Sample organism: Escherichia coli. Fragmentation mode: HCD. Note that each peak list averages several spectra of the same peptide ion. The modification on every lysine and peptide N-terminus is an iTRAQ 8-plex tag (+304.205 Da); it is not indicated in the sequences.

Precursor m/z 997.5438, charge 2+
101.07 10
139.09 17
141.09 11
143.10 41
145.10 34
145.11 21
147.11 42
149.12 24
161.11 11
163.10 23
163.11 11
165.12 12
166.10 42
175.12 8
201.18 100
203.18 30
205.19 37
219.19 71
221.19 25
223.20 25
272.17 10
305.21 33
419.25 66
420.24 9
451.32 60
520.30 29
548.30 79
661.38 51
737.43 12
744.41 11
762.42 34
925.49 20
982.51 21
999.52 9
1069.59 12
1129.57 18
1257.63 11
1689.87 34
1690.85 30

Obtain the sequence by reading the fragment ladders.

The precursor ion at m/z 997.5438 carries charge 2+, so its neutral mass is 1993.073 Da.

For the y series, read from the C-terminus and start from water plus a proton (19.018):
y1 451.32: +432.30 = K(+304.21)
y ion 737.43: +286.11 = a stretch of undetermined residues
y ion 1069.59: +332.16 = a stretch of undetermined residues
Gap from the last y ion to MH+: 924.49 = a stretch of undetermined residues

b series (read from the N-terminus; start 1.007, a proton):
b1 419.25: +418.24 = N with the terminal +304.21
b2 548.30: +129.05 = E
b3 661.38: +113.08 = L/I
b4 762.42: +101.04 = T
b5 925.49: +163.07 = Y
b6 982.51: +57.02 = G
b7 1129.57: +147.06 = F
b8 1257.63: +128.06 = Q

Result: NELTYGFQ(286.11 Da)K, incomplete where a mass is shown. I and L are not distinguished.

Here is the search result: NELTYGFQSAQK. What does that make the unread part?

286.11 = SAQ (calculated 286.128)
Its calculated mass is 1993.073 Da, and the precursor gives 1993.073.

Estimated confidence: 0.99
Fragment matches: 101.07 [imm. Q], 305.21 [intact tag], 419.25 [b1], 451.32 [y1], 520.30 [a2], 548.30 [b2], 661.38 [b3], 737.43 [y4], 744.41 [b4-H2O], 762.42 [b4], 925.49 [b5], 982.51 [b6], 1069.59 [y7], 1129.57 [b7], 1257.63 [b8]